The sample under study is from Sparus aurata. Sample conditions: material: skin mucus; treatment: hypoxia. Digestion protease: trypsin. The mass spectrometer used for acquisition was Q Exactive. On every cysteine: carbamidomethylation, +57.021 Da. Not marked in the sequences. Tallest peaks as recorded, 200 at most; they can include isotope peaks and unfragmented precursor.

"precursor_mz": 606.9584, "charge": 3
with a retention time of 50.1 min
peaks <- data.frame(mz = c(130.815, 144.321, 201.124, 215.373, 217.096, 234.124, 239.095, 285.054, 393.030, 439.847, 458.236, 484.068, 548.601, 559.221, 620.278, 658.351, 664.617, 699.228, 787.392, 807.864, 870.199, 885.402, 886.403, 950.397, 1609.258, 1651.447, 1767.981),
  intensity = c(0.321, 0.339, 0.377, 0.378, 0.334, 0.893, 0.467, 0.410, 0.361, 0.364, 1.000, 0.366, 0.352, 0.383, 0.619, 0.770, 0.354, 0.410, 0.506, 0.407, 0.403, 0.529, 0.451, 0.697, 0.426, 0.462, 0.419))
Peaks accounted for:
| m/z | ion |
|---|---|
| 458.236 | y4 |
| 658.351 | y6 +VT |
| 787.392 | y7 +E |
| 885.402 | b8 |
| 886.403 | b8 M+1 |
Sequence: EGRLEENGFEVTPGER
Confidence in the match: 0.90
Mods: none; Calculated mass: 1817.8544 Da; Mass error: -0.6 ppm; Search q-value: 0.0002; Stretches of unproven order: E1-G8, V11-T12, P13-R16